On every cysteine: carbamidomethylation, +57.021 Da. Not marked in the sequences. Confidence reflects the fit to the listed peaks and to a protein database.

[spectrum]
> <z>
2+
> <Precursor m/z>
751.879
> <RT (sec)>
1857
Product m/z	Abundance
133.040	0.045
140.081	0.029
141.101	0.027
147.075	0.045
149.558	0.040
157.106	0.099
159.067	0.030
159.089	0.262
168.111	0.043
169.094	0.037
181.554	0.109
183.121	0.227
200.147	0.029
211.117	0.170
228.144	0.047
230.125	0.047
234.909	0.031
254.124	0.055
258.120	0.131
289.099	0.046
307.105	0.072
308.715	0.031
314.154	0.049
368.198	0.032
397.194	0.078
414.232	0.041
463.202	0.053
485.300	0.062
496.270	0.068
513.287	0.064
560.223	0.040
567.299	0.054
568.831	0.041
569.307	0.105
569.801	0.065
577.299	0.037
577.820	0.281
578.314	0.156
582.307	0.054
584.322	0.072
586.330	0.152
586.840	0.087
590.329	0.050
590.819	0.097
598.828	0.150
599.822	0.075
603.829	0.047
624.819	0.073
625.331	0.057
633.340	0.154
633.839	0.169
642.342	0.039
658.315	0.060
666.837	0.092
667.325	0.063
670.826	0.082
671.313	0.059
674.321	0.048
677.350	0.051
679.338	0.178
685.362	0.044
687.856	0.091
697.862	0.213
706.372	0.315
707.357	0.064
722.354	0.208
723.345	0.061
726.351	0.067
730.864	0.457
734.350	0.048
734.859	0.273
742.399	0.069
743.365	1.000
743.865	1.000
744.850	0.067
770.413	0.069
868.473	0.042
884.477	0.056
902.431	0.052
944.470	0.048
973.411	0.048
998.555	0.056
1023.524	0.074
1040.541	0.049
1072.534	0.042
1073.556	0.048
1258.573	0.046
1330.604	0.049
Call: RAWVAWRNRCQ
Conf.: 99%
Runners-up: none
Molecular formula: C65H99N25O15S
Calculated monoisotopic mass: 1501.7473 Da
Explained intensity: 37%
Bond coverage: 7 of 10
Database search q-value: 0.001
Protein match: Lysozyme C (LYZ, P61626)
Residues: 125-135
Protein's organism: Homo sapiens
Neutral mass: 1501.743 Da
Residues the ladder does not order: R1-A2, W3-V4, R7-N8
Peak assignments: y1 +Q at 147.075, y2 +C at 307.105, y3 +R at 463.202, b2 +RA at 228.144, b4 +WV at 513.287, b5 +A at 584.322, b6 +W at 770.413, b8 +RN at 1040.541, b9++ +R at 598.828, y4-NH3 at 560.223, y9-NH3 at 1258.573, b2-NH3 at 211.117, b3-NH3 at 397.194, b4-NH3 at 496.270, b5-NH3 at 567.299, b8-NH3 at 1023.524, a2 at 200.147, prec-NH3++ at 743.365, Imm-C(cam) at 133.040, Imm-W at 159.089, prec-NH3++ isotope at 743.865

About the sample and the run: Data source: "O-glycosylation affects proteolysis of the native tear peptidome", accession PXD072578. Sample species: Homo sapiens. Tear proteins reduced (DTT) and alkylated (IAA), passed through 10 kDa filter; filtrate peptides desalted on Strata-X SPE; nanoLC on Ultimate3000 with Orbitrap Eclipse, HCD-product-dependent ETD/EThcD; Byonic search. Recorded for this sample: material: tear fluid; extract: endogenous peptides (10 kDa filtrate). No enzymatic digestion preceded the measurement of these peptides. These are HCD spectra acquired on Orbitrap Eclipse.